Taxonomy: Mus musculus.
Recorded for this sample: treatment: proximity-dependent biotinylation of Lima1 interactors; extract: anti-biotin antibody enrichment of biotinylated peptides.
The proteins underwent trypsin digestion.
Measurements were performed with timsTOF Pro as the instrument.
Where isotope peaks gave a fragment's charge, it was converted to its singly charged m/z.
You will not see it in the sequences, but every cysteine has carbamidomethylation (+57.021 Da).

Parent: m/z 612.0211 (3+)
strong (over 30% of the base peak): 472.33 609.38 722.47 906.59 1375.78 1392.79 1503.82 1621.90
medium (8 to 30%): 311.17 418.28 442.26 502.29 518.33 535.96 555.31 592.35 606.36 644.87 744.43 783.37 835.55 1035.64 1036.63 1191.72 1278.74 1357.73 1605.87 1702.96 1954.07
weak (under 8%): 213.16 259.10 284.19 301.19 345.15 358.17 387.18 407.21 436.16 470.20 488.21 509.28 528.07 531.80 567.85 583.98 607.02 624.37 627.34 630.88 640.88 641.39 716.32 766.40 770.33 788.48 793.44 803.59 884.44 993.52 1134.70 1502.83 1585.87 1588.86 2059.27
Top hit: LVTQNSGVEALIHAILR (secure, 99%)
Calculated monoisotopic mass: 1833.0472 Da
Precursor error: -3.1 ppm
Matched intensity: 70%
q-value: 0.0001
Protein's organism: Mus musculus
Neutral mass: 1833.041 Da
Specificity: one end was not made by the enzyme
Order not shown by the fragments: L1-V2, T3-Q4, A14-R17
Matched peaks: {"213.16": "b2", "259.10": "internal NSG", "358.17": "internal NSGV", "418.28": "y7 2+", "442.26": "b4", "472.33": "y4", "518.33": "y9 2+", "567.85": "y10 2+", "592.35": "y5-NH3", "606.36": "precursor-NH3 3+", "609.38": "y5", "630.88": "y12-H2O 2+", "722.47": "y6", "835.55": "y7", "906.59": "y8", "1035.64": "y9", "1134.70": "y10", "1191.72": "y11", "1278.74": "y12", "1375.78": "y13-NH3", "1392.79": "y13", "1502.83": "y14-H2O", "1503.82": "y14-NH3", "1621.90": "y15", "1702.96": "y16-H2O"}